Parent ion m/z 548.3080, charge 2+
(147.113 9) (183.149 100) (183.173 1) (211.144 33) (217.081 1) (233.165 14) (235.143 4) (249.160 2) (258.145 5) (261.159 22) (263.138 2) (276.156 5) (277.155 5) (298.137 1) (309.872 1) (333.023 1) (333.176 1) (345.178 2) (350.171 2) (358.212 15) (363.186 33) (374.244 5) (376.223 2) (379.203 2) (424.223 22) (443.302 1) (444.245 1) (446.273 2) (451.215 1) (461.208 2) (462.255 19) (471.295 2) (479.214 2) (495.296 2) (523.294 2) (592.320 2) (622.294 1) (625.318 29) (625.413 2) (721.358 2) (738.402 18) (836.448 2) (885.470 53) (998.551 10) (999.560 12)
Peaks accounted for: 147.113 is y1; 276.156 is y2; 363.186 is y3; 462.255 is y4; 625.318 is y5; 738.402 is y6; 885.470 is y7; 998.551 is y8; 211.144 is b2; 358.212 is b3; 471.295 is b4; 258.145 is y2-H2O; 345.178 is y3-H2O; 444.245 is y4-H2O; 183.149 is a2; 443.302 is a4; 217.081 is int SE; 233.165 is int IF-CO; 235.143 is int YV-CO; 249.160 is int IY-CO; 261.159 is int IF; 263.138 is int YV; 277.155 is int IY; 350.171 is int YVS; 374.244 is int IFI; 376.223 is int IYV; 424.223 is int FIY; 479.214 is int YVSE; 523.294 is int FIYV; 999.560 is y8 iso1
Peptide candidates:
- PIFIYVSEK (confidence 0.99)
Formula: C54H82N10O14
Theoretical neutral mass: 1094.6012 Da
Error: +0.2 ppm
Share of listed intensity explained: 95%
Species: Bdellovibrio bacteriovorus
Neutral mass: 1094.601 Da
Residues the ladder does not order: none

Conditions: Conditions of this sample: organism: Bdellovibrio bacteriovorus; material: cells; extract: whole cell extract; method: Q Exactive, HCD, 120 min gradient. Protease used: trypsin. Precursors were fragmented using HCD.